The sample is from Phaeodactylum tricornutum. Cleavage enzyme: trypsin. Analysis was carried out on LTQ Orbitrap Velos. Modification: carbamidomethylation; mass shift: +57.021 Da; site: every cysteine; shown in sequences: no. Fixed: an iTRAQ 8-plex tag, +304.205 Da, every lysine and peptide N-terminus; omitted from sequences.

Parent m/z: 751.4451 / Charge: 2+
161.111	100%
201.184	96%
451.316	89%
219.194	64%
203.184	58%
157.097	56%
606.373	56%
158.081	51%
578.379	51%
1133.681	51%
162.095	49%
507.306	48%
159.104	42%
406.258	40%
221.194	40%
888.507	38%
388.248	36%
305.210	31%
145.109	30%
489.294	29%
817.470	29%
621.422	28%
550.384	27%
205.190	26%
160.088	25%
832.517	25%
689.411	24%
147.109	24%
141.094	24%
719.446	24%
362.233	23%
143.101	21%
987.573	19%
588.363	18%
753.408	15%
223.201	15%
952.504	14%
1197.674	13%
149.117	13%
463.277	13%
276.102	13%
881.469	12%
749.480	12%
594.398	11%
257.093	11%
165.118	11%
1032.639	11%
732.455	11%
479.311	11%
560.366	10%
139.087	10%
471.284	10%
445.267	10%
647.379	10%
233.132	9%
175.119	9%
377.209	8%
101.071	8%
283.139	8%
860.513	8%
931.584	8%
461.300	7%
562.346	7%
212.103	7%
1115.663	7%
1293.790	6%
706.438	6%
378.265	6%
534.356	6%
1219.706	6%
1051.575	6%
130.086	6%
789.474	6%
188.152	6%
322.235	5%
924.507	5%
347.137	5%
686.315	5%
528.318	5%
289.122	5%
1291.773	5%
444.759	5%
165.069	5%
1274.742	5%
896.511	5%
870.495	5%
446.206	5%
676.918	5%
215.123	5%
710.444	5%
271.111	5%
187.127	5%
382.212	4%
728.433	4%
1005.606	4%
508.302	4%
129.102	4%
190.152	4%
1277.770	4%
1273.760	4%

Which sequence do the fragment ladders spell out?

Taking the precursor at m/z 751.4451 with its charge of 2+, we get a neutral mass of 1500.876 Da.

Series: y; read from: C-terminus; start: water plus a proton (19.018):
y1 451.316: +432.298 = K(+304.21)
y2 550.384: +99.068 = V
y3 621.422: +71.038 = A
y4 749.480: +128.058 = Q
y5 896.511: +147.031 = M(+15.99)
Delta mass, final y ion to intact peptide (MH+): 605.37 = a gap of unknown composition

For the b series, read from the N-terminus and start from a proton (1.007):
b1 406.258: +405.251 = T with the terminal +304.21
b2 507.306: +101.048 = T
b3 606.373: +99.067 = V
b4 753.408: +147.035 = M(+15.99)
b5 881.469: +128.061 = Q
b6 952.504: +71.035 = A
b7 1051.575: +99.071 = V
Final b -> MH+ less water: 432.30 = K(+304.21)

Record: peptide TTVM(+15.99)QAVK, matched; mass 1500.880 Da, calculated.

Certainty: 99%
Marked peaks: 101.071 [immonium Q]; 305.210 [tag ion]; 347.137 [int(M(+15.99)QA)]; 378.265 [a1]; 406.258 [b1]; 446.206 [int(VM(+15.99)QA)]; 451.316 [y1]; 479.311 [a2]; 489.294 [b2-H2O]; 507.306 [b2]; 550.384 [y2]; 578.379 [a3]; 588.363 [b3-H2O]; 606.373 [b3]; 621.422 [y3]; 689.411 [b4-CH4SO]; 719.446 [p-CH4SO^2]; 732.455 [y4-NH3]; 749.480 [y4]; 753.408 [b4]; 817.470 [b5-CH4SO]; 832.517 [y5-CH4SO]; 881.469 [b5]; 888.507 [b6-CH4SO]; 896.511 [y5]; 924.507 [a6]; 931.584 [y6-CH4SO]; 952.504 [b6]; 987.573 [b7-CH4SO]; 1051.575 [b7]